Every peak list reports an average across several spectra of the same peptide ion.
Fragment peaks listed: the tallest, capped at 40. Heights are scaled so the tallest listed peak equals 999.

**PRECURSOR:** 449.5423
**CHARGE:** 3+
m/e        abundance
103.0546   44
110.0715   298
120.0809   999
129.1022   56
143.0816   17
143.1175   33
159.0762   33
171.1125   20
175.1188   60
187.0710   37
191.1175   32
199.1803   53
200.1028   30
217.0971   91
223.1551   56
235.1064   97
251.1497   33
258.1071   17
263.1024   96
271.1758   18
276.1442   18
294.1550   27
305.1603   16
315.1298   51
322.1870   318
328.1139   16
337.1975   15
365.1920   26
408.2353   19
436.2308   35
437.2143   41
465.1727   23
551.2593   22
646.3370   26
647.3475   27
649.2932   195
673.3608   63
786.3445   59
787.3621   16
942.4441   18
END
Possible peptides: {"FDAAGVHPDDFR": "99%"}
Chemical formula: C60H83N17O19
Backbone bonds with an ion: 7 of 11
Species: Escherichia coli
Residues the ladder does not order: F1-D2, G5-V6, P8-D9
Fragment matches:
ion	m/z
Imm-F	120.08
y2	322.19
Imm-H	110.07
y5	649.29
a2	235.11
b2	263.10
y1	175.12
y6	786.34
internal DAAG	315.13
y3	437.21
internal DA	187.07
internal DA-CO	159.08
internal AAG	200.10
internal GVH	294.16
internal AGVH	365.19
internal HPDD	465.17
y8	942.44
internal DAA	258.11
internal AA	143.08
y2-NH3	305.16
internal PDD	328.11

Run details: The analysed material came from Escherichia coli. Ion dissociation was performed by HCD.